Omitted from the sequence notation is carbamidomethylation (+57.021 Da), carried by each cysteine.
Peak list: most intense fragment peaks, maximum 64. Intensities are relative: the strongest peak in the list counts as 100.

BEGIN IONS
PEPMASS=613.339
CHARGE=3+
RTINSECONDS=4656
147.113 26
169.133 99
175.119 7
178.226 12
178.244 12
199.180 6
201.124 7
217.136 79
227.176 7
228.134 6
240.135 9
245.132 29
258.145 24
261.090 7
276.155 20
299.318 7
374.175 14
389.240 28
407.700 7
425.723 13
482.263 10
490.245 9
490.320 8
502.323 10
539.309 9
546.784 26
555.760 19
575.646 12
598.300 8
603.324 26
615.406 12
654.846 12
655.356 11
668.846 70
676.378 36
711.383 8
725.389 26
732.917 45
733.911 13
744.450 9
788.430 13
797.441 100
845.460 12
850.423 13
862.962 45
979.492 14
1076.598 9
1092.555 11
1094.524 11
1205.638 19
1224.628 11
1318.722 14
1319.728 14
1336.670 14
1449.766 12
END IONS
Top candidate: LMELHRQWELLLEK [99%]
Modified residues: none
Molecular formula: C84H136N22O22S
Cleavages seen: 10 of 13
Source protein: Spectrin alpha chain, non-erythrocytic 1 (Sptan1, P16546)
Position in protein: 124-137
Species: Mus musculus
Precursor neutral mass: 1836.995 Da
Annotation: 147.113 (y(1)), 199.180 (int LL-CO), 217.136 (a(2)), 227.176 (int LL), 245.132 (b(2)), 258.145 (y(2)-H2O), 261.090 (int ME), 276.155 (y(2)), 374.175 (b(3)), 389.240 (y(3)), 502.323 (y(4)), 575.646 (y(13)+++), 615.406 (y(5)), 668.846 (b(10)++), 676.378 (y(10)++), 725.389 (b(11)++), 732.917 (y(11)++), 744.450 (y(6)), 788.430 (y(12)-H2O++), 797.441 (y(12)++), 862.962 (y(13)++), 1449.766 (b(11))

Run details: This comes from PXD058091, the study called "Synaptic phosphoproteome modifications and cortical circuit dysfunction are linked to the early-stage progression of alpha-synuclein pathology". Organism: Mus musculus. The sample: strain: C57; material: sensorimotor cortex homogenate; treatment: alpha-synuclein preformed fibrils; time: 3 months post-injection; extract: phosphopeptide enrichment (PolyMAC). Protein digestion was performed with trypsin. The mass spectrometer used was Orbitrap Fusion Lumos, with HCD as the fragmentation method.